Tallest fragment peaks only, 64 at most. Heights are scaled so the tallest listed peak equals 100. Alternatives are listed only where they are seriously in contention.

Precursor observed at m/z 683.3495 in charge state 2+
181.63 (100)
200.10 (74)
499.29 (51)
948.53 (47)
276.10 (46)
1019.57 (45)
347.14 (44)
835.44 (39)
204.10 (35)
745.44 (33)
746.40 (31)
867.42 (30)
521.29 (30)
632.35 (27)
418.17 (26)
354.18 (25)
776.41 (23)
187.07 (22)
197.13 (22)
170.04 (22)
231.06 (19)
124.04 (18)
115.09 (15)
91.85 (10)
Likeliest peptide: AAGM(+15.99)ALAQHPVVNA
Assignment confidence: fairly confident, 90%
Next best: n/a
Mods: oxidation on M4; Precursor mass error: -1.9 ppm; Bonds covered: 6 of 13; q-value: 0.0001; Precursor neutral mass: 1364.684 Da; Peptide ends: one end was not made by the enzyme
Peak assignments: y2 at 204.10; y5 at 499.29; y8 at 835.44; y9 at 948.53; y10 at 1019.57; b3 at 200.10; b4 at 347.14; b5 at 418.17; b9 at 867.42; y2-NH3 at 187.07; b5-CH4SO at 354.18; a2 at 115.09; internal-PV at 197.13; internal-AGM(+15.99) at 276.10

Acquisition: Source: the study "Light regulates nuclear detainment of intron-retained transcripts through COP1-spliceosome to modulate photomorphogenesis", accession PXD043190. The sample was taken from Arabidopsis thaliana. Sample conditions: genotype: DCS1 overexpression (YFP tag); treatment: immunoprecipitation bait DCS1 (YFP tag). Protein digestion was performed with trypsin. MS/MS on Orbitrap Fusion, fragmentation by HCD.